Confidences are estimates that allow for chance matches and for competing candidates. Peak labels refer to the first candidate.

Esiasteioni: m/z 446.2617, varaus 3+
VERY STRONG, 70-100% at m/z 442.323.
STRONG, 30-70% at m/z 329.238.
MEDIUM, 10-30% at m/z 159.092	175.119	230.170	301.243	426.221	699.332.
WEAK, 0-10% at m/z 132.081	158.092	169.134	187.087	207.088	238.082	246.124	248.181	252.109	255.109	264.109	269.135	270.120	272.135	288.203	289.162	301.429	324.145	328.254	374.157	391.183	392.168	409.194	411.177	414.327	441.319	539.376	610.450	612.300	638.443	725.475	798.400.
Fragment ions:
158.092	y1-NH3
159.092	Imm-W
175.119	y1
230.170	whole tag
252.109	internal HN
272.135	y2-NH3
289.162	y2
301.243	a1
324.145	internal WH
329.238	b1
409.194	y3-NH3
411.177	internal SWH
414.327	a2
426.221	y3
442.323	b2
539.376	b3
610.450	a4
612.300	y4
638.443	b4
699.332	y5
725.475	b5
798.400	y6
Possible identities:
  (+229.16)-VLPVSWHNR, probability 0.99
Mass error: +1.4 ppm
Backbone bonds with an ion: 8 of 8
Organism: Mus musculus
Neutral mass: 1335.763 Da
Residues the ladder does not order: none

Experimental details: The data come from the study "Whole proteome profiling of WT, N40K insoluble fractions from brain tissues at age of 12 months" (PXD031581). Derived from Mus musculus. The sample: run type: fraction series; material: hippocampus; time: 12 months of age; extract: RIPA-insoluble fraction (8 M urea, 2% SDS); tmt mix: wild type and N40K transgenic; fraction: 30. The protease here was trypsin. Measured on Q Exactive HF (HCD).